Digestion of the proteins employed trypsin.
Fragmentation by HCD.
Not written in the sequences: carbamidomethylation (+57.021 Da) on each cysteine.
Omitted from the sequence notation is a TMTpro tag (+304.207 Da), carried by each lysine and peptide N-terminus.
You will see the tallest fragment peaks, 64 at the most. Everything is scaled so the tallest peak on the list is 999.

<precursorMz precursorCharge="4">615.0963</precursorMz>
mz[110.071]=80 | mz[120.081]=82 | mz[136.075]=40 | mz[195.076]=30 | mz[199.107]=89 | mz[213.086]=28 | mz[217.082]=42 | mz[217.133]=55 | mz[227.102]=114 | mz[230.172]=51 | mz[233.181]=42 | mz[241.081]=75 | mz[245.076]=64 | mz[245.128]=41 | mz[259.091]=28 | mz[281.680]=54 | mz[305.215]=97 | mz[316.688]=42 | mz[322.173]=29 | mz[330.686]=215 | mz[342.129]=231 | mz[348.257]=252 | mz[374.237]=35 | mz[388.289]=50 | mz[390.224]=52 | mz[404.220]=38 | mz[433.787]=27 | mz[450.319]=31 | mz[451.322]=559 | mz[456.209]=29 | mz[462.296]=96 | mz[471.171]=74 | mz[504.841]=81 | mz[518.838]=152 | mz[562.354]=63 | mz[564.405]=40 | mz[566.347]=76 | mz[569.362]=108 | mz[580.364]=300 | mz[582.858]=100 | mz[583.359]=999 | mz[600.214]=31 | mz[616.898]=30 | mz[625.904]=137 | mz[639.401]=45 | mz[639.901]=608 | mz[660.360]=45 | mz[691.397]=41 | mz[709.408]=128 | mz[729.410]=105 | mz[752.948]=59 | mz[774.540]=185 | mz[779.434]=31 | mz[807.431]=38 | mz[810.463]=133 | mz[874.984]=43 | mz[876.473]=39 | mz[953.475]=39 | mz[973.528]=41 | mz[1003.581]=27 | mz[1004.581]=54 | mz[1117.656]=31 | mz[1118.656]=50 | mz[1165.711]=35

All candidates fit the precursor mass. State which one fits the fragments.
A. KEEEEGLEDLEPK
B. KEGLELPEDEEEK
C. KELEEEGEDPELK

(B)

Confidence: secure, 99%
Peak identities: internal PE-CO at 199.107; internal ED-CO at 217.082; internal PE at 227.102; internal EE-H2O at 241.081; internal ED at 245.076; internal EE at 259.091; y2-H2O^2 at 281.680; whole tag at 305.215; internal PED at 342.129; b2^2 at 433.787; y1 at 451.322; b3^2 at 462.296; internal PEDE at 471.171; b4^2 at 518.838; y2-H2O at 562.354; y2 at 580.364; b5^2 at 583.359; internal PEDEE at 600.214; b6^2 at 639.901; y3-H2O at 691.397; y3 at 709.408; b8^2 at 752.948; b9^2 at 810.463; b10^2 at 874.984; y5 at 953.475; b5 at 1165.711